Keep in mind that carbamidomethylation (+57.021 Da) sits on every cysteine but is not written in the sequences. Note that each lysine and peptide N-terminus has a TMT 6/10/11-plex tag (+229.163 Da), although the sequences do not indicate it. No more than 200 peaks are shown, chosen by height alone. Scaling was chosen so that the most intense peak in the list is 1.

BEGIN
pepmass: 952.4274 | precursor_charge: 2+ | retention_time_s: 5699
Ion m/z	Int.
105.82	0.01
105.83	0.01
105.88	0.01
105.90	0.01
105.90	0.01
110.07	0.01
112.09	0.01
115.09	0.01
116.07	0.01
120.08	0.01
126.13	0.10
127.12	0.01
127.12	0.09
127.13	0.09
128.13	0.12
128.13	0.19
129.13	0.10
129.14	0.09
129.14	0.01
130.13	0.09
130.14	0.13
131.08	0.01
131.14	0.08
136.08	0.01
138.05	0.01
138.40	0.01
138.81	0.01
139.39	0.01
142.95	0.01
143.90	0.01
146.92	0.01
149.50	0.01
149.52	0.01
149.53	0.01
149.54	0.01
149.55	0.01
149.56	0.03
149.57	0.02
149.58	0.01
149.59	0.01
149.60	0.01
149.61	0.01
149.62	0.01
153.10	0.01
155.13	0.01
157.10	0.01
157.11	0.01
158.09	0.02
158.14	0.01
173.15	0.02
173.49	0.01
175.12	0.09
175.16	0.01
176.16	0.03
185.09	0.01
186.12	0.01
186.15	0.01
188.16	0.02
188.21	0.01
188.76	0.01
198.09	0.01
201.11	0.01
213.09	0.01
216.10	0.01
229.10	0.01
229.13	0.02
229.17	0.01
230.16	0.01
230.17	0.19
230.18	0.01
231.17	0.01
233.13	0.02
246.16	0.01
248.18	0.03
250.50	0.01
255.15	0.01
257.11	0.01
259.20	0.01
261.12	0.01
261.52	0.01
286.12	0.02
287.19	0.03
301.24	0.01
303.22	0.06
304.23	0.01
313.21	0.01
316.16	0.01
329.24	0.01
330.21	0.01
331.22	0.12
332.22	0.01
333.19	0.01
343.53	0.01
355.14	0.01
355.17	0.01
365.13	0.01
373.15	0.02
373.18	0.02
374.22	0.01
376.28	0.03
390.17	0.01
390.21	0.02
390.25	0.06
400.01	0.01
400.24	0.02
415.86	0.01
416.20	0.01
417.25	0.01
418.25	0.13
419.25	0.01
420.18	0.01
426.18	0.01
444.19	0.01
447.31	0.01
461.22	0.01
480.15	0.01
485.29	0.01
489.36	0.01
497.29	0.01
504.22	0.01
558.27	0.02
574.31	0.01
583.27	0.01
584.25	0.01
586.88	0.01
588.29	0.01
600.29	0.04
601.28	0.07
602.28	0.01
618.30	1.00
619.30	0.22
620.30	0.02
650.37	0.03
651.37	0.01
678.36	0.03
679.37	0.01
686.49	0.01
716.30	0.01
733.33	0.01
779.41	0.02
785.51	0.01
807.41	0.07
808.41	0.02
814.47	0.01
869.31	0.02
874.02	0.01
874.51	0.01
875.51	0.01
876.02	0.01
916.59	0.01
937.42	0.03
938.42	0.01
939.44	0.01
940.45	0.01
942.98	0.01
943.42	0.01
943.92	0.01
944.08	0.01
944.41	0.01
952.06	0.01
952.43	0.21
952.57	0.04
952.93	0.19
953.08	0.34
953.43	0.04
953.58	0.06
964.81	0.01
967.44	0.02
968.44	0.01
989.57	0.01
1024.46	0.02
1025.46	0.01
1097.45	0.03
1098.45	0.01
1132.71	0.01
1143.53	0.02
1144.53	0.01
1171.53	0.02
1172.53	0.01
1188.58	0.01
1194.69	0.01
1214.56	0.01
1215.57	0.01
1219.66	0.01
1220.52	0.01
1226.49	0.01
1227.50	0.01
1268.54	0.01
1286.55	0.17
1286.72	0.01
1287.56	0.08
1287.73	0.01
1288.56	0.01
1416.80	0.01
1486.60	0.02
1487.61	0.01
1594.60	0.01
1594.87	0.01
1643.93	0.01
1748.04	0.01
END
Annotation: 175.12 y1+ +R, 246.16 y2+ +A, 333.19 y3+ +S, 390.21 y4+ +G, 618.30 y6+ +PM, 733.33 y7+ +D, 937.42 y9+ +GF, 1097.45 y10+ +C, 1226.49 y11+ +E, 1486.60 y13+ +PY, 331.22 b1+ +T, 418.25 b2+ +S, 678.36 b4+ +PY, 807.41 b5+ +E, 967.44 b6+ +C, 1024.46 b7+ +G, 1171.53 b8+ +F, 1286.55 b9+ +D, 157.11 y1-H2O+, 158.09 y1-NH3+, 229.13 y2-NH3+, 316.16 y3-NH3+, 373.18 y4-NH3+, 504.22 y5-NH3+, 600.29 y6-H2O+, 601.28 y6-NH3+, 716.30 y7-NH3+, 400.24 b2-H2O+, 497.29 b3-H2O+, 1268.54 b9-H2O+, 303.22 a1+, 390.25 a2+, 650.37 a4+, 779.41 a5+, 939.44 a6+, 1143.53 a8+, 943.42 parent-H2O++, 952.43 parent++, 157.10 internal SP-CO, 185.09 internal SP, 198.09 internal GSA-H2O, 201.11 internal PM-CO, 213.09 internal DP, 216.10 internal GSA, 229.10 internal PM, 233.13 internal PY-CO, 261.12 internal PY, 286.12 internal PMG, 365.13 internal CGF, 373.15 internal PMGS, 390.17 internal PYE, 444.19 internal PMGSA, 480.15 internal CGFD, 112.09 imm(R-NH3), 120.08 imm(F), 136.08 imm(Y), 230.17 whole tag, 126.13 tag reporter, 127.12 tag reporter, 127.12 tag reporter, 127.13 tag reporter, 128.13 tag reporter, 128.13 tag reporter, 129.13 tag reporter, 129.14 tag reporter, 129.14 tag reporter, 130.13 tag reporter, 130.14 tag reporter, 131.14 tag reporter, 231.17 whole tag isotope, 304.23 a1+ isotope, 332.22 b1+ isotope, 419.25 b2+ isotope, 602.28 y6-NH3+ isotope, 619.30 y6+ isotope, 620.30 y6+ 2nd isotope, 651.37 a4+ isotope, 679.37 b4+ isotope, 808.41 b5+ isotope, 938.42 y9+ isotope, 940.45 a6+ isotope, 952.93 parent++ isotope, 953.43 parent++ 2nd isotope, 968.44 b6+ isotope, 1025.46 b7+ isotope, 1098.45 y10+ isotope, 1144.53 a8+ isotope, 1172.53 b8+ isotope, 1227.50 y11+ isotope, 1287.56 b9+ isotope, 1288.56 b9+ 2nd isotope, 1487.61 y13+ isotope
Proposed peptides: {"TSPYECGFDPMGSAR": "99%"}
Mods: only the fixed ones
Theoretical neutral mass: 1902.8443 Da
Precursor mass error: -2.1 ppm
Share of listed intensity explained: 78%

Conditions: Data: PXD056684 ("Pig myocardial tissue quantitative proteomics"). Species of origin: Sus scrofa domesticus. Protein digestion was performed with trypsin. MS/MS on Orbitrap Fusion, fragmentation by HCD.